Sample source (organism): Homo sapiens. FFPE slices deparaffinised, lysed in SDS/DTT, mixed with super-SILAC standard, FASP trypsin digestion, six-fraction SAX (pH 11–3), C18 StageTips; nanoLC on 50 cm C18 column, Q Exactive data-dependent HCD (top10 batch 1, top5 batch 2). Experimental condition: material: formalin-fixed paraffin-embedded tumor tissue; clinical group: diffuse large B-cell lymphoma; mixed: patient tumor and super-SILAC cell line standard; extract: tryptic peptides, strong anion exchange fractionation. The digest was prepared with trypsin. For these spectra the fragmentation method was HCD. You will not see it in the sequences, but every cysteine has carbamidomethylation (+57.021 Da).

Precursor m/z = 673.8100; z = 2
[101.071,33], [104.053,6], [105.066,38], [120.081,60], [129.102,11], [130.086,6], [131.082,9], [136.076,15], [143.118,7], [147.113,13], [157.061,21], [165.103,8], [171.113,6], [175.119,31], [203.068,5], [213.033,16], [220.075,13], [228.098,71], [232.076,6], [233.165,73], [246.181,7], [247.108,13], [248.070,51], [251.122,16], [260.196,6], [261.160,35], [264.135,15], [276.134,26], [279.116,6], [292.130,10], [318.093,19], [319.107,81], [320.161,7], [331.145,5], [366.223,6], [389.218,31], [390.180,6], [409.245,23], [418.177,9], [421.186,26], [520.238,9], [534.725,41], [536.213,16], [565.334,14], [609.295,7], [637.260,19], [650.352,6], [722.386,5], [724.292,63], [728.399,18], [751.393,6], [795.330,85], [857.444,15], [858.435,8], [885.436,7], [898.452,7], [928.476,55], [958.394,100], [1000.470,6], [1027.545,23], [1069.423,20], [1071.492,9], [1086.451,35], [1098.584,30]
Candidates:
#1 LFQYASTDMDR (99%)
Molecular formula: C58H87N15O20S | Calculated mass: 1345.5973 Da | Error: +6.1 ppm | Share of listed intensity explained: 51% | Bonds covered: 8 of 10 | Species: Homo sapiens | Observed mass: 1345.605 Da | Order taken from the database: L1-F2, M9-D10
Peak annotations: 101.071 is imm Q; 104.053 is imm M; 120.081 is imm F; 136.076 is imm Y; 175.119 is y1; 233.165 is a2; 261.160 is b2; 264.135 is int QY-CO; 276.134 is int FQ; 292.130 is int QY; 389.218 is b3; 421.186 is y3; 534.725 is y9-H2O²⁺; 536.213 is y4; 637.260 is y5; 724.292 is y6; 795.330 is y7; 958.394 is y8; 1069.423 is y9-NH3; 1086.451 is y9